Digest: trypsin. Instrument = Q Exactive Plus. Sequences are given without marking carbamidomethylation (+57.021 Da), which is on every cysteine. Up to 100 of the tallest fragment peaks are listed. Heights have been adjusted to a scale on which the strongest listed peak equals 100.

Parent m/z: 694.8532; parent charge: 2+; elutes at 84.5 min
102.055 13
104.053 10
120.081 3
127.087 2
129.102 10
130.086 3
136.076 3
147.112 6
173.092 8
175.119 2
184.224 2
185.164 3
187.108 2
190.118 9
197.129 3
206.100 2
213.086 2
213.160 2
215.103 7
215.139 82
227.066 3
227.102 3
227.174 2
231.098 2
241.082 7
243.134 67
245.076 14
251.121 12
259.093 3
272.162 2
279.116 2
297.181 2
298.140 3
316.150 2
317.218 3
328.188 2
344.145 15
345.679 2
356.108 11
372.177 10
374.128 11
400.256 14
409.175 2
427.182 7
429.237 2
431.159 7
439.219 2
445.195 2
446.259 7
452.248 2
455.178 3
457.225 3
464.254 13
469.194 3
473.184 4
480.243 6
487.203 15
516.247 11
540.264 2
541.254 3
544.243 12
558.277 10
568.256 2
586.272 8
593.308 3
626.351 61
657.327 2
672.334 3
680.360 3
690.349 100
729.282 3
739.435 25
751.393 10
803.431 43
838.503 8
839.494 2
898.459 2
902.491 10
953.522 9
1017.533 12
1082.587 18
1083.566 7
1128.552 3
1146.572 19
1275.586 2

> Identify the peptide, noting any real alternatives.
LEEDVLPEM(+15.99)GIK
Estimated confidence: 99%

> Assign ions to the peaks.
y1 (147.112); y3 (317.218); y4 (464.254); y6 (690.349); y6++ (345.679); y7 (803.431); y9 (1017.533); y10 (1146.572); b2 (243.134); b3 (372.177); b4 (487.203); b5 (586.272); y1-H2O (129.102); y1-NH3 (130.086); y4-CH4SO (400.256); y6-CH4SO (626.351); y6-H2O (672.334); y7-CH4SO (739.435); y8-CH4SO (838.503); y10-H2O (1128.552); b4-H2O (469.194); b5-H2O (568.256); a2 (215.139); a5 (558.277); internal VL-CO (185.164); internal DV-CO (187.108); internal VL (213.160); internal DV (215.103); internal ED-H2O (227.066); internal PE (227.102); internal EE-CO (231.098); internal EE-H2O (241.082); internal ED (245.076); internal EE (259.093); internal DVL (328.188); internal EDV (344.145); internal PEM(+15.99)G (431.159); internal EEDV (473.184); internal PEM(+15.99)GI (544.243); immonium E (102.055); immonium M (104.053)

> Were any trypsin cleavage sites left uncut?
It has none.

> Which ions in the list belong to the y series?
y1, y3, y4, y6, y7, y9 and y10.

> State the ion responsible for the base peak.
The ion y6 accounts for m/z 690.349: the last 6 residues (PEMGIK), charge 1+.